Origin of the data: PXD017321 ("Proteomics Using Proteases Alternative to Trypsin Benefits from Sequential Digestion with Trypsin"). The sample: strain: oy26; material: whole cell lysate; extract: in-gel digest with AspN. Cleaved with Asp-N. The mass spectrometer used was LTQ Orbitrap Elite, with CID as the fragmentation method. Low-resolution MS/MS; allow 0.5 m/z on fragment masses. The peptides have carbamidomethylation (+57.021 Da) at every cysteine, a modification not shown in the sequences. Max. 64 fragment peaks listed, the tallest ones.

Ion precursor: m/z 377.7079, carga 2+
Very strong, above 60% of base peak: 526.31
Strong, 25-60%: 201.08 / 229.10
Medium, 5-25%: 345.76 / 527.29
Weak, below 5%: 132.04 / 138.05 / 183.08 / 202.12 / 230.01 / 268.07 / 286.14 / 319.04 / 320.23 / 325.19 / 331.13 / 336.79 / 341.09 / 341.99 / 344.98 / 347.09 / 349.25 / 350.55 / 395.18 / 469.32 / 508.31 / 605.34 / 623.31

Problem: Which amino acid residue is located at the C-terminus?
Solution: Leucine or isoleucine, L/I.

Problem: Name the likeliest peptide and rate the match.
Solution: DLGSHLI
P(correct): 98%
Runners-up: n/a

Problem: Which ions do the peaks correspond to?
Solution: {"y4+": 469.32, "y5+": 526.31, "b2+": 229.10, "y5-H2O+": 508.31, "b6-H2O+": 605.34, "a2+": 201.08, "y5+ 13C": 527.29}

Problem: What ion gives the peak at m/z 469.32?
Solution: The ion observed at m/z 469.32 is y4+. It represents the last 4 residues (SHLI), charge 1+.

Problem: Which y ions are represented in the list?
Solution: y4 and y5.